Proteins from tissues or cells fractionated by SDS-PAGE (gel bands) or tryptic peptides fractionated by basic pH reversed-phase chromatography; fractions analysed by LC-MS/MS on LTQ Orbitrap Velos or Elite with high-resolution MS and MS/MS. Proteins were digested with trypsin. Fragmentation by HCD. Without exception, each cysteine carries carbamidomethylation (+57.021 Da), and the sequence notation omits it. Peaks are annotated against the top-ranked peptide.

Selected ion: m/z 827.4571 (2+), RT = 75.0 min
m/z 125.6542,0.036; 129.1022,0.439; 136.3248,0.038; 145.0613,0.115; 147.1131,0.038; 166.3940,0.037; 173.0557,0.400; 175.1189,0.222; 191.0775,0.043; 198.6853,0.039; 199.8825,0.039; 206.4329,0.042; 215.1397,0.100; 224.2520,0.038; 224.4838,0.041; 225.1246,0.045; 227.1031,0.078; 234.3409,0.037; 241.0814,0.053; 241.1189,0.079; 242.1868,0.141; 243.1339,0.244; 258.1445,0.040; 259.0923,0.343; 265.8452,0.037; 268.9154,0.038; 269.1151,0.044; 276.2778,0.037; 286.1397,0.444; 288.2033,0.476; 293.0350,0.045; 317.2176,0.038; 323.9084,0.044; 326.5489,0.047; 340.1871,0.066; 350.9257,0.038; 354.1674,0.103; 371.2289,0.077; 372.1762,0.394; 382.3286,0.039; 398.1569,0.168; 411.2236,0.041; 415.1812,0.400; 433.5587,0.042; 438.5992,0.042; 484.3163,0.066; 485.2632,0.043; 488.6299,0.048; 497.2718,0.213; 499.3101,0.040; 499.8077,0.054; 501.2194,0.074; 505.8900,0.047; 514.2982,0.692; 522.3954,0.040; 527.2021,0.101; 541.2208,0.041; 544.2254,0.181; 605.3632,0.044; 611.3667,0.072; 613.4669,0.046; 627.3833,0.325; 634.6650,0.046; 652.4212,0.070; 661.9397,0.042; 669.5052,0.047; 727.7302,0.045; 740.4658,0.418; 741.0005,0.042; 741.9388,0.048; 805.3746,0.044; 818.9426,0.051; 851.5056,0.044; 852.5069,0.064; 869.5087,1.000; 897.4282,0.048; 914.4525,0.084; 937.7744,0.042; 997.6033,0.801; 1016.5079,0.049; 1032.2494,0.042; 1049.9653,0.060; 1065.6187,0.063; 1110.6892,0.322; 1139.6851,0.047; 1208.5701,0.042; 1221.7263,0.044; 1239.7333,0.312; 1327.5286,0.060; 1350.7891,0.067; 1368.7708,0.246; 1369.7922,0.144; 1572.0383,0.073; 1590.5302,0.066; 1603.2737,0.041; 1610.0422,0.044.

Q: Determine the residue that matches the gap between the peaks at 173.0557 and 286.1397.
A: Taking the difference yields 113.0840, in agreement with leucine or isoleucine (L/I), residue mass 113.0841.

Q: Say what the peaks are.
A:
| m/z | ion |
|---|---|
| 145.06 | a1 |
| 173.06 | b1 |
| 175.12 | y1 |
| 215.14 | IE-CO internal |
| 225.12 | IE-H2O internal |
| 227.10 | PE internal |
| 241.08 | EE-H2O internal |
| 242.19 | LK internal |
| 243.13 | IE internal |
| 258.14 | a2 |
| 259.09 | EE internal |
| 286.14 | b2 |
| 288.20 | y2 |
| 340.19 | LPE internal |
| 354.17 | IEE-H2O internal |
| 371.23 | ELK internal |
| 372.18 | IEE internal |
| 415.18 | b3 |
| 484.32 | LKEL internal |
| 485.26 | IEEL internal |
| 497.27 | y4-NH3 |
| 499.31 | y8²⁺ |
| 514.30 | y4 |
| 544.23 | b4 |
| 611.37 | y10-H2O²⁺ |
| 627.38 | y5 |
| 740.47 | y6 |
| 818.94 | parent-NH3²⁺ |
| 851.51 | y7-H2O |
| 869.51 | y7 |
| 897.43 | b7-NH3 |
| 914.45 | b7 |
| 997.60 | y8 |
| 1110.69 | y9 |
| 1221.73 | y10-H2O |
| 1239.73 | y10 |
| 1368.77 | y11 |

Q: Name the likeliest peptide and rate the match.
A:
1. [+43.0058]-EIEELKELLPEIR [0.99]

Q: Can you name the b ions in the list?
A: b1, b2, b3, b4 and b7.

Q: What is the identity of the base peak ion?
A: m/z 869.5087 is due to y7, that is, the last 7 residues (ELLPEIR), charge 1+.